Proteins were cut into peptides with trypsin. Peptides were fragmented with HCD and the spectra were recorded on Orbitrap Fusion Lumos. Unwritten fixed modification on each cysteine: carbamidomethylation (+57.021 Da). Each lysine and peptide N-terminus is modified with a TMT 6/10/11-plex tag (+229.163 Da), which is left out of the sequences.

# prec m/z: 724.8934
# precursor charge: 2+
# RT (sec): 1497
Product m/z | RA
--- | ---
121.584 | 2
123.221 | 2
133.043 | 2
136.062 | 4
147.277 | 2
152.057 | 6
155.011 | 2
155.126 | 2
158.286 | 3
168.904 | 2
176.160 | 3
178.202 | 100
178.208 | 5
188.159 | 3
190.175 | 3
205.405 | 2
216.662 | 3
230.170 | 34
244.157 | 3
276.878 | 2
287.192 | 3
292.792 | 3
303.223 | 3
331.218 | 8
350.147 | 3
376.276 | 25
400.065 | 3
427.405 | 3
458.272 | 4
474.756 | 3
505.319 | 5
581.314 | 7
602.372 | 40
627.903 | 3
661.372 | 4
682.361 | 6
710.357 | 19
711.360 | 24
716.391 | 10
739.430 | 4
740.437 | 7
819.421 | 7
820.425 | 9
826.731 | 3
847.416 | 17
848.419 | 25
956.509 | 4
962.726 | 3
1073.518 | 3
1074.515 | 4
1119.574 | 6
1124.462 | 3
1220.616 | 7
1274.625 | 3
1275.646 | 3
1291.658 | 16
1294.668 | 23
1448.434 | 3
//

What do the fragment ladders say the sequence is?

Precursor m/z = 724.8934, charge = 2+, neutral mass = 1447.772 Da.

With water plus a proton (19.018) as the starting point, the y ladder from the C-terminus reads:
y1 376.276: +357.258 = K(+229.16)
y2 505.319: +129.043 = E
y3 602.372: +97.053 = P
y4 739.430: +137.058 = H
Step from the final y ion to the whole peptide (MH+): 709.35 = an unassigned stretch

b series, read from the N-terminus, beginning at a proton (1.007):
b1 331.218: +330.211 = T with the terminal +229.16
b3 581.314: +250.096 = a gap consistent with S + Y
b4 710.357: +129.043 = E
b5 847.416: +137.059 = H
b7 1073.518: +226.102 = a gap consistent with E + P
Mass difference, last b ion to MH+ minus H2O: 357.25 = K(+229.16)

From these steps alone: T[250.096]EHPEK.

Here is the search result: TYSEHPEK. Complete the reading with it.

- YS: calculated 250.095, observed 250.096
Whole peptide: calculated 1447.771 Da, measured 1447.772.

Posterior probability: 0.99
Ion assignments:
y(3) 602.372
tag ion 230.170
y(1) 376.276
b(4) 710.357
b(5) 847.416
b(1) 331.218
a(5) 819.421
b(3) 581.314
a(4) 682.361
y(2) 505.319
y(4) 739.430
b(7) isotope 1074.515
b(7) 1073.518
a(1) 303.223